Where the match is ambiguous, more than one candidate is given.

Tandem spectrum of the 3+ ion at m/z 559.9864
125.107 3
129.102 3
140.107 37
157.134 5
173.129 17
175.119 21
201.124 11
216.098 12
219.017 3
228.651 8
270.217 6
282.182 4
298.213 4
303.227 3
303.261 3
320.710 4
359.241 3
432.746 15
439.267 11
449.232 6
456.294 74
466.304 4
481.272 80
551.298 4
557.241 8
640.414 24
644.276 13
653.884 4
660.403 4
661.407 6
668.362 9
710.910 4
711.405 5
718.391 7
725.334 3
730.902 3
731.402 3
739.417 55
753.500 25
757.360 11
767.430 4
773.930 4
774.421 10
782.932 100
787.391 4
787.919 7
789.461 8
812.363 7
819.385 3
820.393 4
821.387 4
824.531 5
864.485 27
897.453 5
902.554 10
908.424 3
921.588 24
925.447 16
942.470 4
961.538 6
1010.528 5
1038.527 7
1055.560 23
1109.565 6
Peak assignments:
  173.129 a2
  175.119 y1
  201.124 b2
  228.651 y3++
  270.217 internal-LK[+56.0262]-CO
  282.182 internal-K[+56.0262]P
  298.213 internal-LK[+56.0262]
  320.710 y4++
  359.241 y2
  439.267 y3-NH3
  456.294 y3
  466.304 internal-K[+56.0262]PK[+56.0262]
  640.414 y4
  653.884 y10++
  710.910 y11++
  711.405 y11++ isotope
  730.902 y12-NH3++
  731.402 y12-NH3++ isotope
  739.417 y12++
  753.500 y5
  757.360 b7
  773.930 y13-H2O++
  774.421 y13-NH3++
  782.932 y13++
  824.531 y6
  897.453 a9
  908.424 b9-NH3
  921.588 y7
  925.447 b9
  1038.527 b10
Peptide call: LSGNNRDPALK[+56.0262]PK[+56.0262]R (good, 90%)
PTMs: propionylation on K11 and propionylation on K13; Chemical formula: C72H124N24O22; Share of listed intensity explained: 58%; Source protein: RNA demethylase ALKBH5 (ALKBH5, Q6P6C2); Position in protein: 311-324; Taxon: Homo sapiens; Measured neutral mass: 1676.937 Da; Order not fixed by the main ion series: N5-D7

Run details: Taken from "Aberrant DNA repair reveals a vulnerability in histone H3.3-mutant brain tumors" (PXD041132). The sample under study is from Homo sapiens. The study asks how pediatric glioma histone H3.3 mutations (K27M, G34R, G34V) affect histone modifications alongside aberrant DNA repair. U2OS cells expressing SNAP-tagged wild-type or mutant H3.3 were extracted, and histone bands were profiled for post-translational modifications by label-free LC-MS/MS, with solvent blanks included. Experimental condition: strain: U2OS; material: cells (histone gel bands from total extract). Peptides were generated by digestion with trypsin. Mass spectrometer Q Exactive HF, fragmentation HCD.